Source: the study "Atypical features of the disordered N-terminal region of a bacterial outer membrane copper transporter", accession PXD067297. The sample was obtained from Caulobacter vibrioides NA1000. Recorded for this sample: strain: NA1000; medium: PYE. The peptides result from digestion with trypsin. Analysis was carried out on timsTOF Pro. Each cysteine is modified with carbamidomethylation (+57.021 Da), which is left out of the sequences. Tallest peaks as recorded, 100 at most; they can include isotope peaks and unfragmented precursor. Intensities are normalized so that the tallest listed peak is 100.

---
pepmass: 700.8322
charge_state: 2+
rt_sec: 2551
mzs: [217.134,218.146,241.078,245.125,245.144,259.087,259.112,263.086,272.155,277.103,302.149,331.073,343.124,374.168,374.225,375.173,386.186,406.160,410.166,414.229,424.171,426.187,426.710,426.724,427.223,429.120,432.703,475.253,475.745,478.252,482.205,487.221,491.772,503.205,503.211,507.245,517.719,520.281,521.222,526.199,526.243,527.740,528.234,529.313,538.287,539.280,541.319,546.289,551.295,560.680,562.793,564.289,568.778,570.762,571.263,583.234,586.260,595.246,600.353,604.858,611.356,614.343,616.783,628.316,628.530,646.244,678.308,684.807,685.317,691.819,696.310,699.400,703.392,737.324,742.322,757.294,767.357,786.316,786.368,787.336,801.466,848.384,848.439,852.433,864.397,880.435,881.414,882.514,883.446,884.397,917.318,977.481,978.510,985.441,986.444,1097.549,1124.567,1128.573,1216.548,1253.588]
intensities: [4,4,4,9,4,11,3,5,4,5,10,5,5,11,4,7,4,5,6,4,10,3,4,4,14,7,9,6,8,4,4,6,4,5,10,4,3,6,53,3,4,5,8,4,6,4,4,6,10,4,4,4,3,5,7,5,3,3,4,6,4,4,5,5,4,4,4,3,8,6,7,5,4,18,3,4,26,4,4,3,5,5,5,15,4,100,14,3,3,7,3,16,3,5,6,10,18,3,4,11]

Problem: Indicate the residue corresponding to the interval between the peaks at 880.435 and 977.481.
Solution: Observed 97.046, residue mass 97.053, matched to proline (P).

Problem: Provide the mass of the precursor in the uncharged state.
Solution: From (m/z − 1.00728) × 2 we get 1399.650 Da.

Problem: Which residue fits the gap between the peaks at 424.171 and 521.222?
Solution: Gap 97.051: proline (P), residue mass 97.053.

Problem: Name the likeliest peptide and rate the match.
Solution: ALLDHCGLPFEE
Match confidence: 98%

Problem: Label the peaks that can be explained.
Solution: b8 = 880.44; y4 = 521.22; b7 = 767.36; b10 = 1124.57; b9 = 977.48; b11 = 1253.59; int(PFE) = 374.17; y3 = 424.17; y4-H2O = 503.21; precursor-H2O 2+ = 691.82; y2 = 277.10; y3-H2O = 406.16; y10 = 1216.55; b10 2+ = 562.79

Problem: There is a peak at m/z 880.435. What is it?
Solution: The ion observed at m/z 880.435 is b8. It represents the first 8 residues (ALLDHCGL), charge 1+.

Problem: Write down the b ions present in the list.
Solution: b7, b8, b9, b10 and b11.

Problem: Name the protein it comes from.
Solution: Tetratricopeptide repeat family protein (CCNA_03228, A0A0H3CBU7), residues 603 to 614.

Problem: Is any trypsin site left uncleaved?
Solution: No missed cleavages.